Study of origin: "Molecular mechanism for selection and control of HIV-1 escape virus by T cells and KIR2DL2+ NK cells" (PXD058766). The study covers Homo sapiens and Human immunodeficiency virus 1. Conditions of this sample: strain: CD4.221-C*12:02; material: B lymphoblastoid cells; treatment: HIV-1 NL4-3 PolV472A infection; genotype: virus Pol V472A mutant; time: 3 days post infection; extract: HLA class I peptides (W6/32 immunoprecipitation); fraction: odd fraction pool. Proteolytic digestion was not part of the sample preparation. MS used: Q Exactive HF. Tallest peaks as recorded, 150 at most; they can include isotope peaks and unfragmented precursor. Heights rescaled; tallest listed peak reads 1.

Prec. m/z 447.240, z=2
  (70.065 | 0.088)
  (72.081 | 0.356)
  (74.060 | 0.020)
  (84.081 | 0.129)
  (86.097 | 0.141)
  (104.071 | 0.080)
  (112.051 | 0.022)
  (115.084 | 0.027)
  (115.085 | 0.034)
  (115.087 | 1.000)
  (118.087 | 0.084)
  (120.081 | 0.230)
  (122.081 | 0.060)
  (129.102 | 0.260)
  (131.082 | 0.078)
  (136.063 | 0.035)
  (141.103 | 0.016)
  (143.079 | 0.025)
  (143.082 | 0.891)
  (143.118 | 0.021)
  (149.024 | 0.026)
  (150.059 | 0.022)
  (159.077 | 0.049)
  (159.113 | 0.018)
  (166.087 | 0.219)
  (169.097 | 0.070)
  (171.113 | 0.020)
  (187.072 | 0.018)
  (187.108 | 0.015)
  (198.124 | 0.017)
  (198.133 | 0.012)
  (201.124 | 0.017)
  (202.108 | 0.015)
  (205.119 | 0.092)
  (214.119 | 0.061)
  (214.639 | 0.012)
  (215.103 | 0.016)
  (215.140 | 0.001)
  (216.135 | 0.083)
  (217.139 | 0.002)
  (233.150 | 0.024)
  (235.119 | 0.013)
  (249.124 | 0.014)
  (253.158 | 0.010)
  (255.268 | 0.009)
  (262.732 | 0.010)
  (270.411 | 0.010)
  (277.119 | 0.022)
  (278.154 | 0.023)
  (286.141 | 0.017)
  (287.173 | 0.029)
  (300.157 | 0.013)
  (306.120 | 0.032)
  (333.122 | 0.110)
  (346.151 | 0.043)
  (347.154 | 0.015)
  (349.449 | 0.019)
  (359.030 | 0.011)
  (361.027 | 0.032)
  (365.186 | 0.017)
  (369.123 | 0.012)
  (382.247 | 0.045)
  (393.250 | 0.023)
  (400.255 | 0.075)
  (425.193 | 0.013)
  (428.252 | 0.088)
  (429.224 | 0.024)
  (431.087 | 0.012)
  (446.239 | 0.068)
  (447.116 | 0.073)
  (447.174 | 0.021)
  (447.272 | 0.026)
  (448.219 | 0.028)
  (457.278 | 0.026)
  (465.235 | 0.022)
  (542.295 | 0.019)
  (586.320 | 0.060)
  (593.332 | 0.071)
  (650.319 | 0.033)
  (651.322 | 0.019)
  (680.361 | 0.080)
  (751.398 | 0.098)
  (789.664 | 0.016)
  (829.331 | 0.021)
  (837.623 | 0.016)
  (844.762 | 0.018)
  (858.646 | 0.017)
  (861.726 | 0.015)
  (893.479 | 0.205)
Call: AAASKLGEF [very strong, 98%]
Molecular formula: C40H64N10O13 | Theoretical neutral mass: 892.4654 Da | Explained intensity: 60% | Bonds covered: 5 of 8
What each peak is:
a2: 115.09
b2: 143.08
immonium F: 120.08
y1: 166.09
prec: 893.48
immonium L/I: 86.10
immonium K-NH3: 84.08
y7: 751.40
int KLGE: 428.25
int SK: 216.14
y6: 680.36
int AS-CO: 131.08
int ASKL: 400.26
y5: 593.33
b3: 214.12
int AS: 159.08
int ASK: 287.17
y4: 465.24
y2-H2O: 277.12
int LG-CO: 143.12
int LG: 171.11
int GE: 187.07
int SK-H2O: 198.12
int LGE: 300.16
int SK+i: 217.14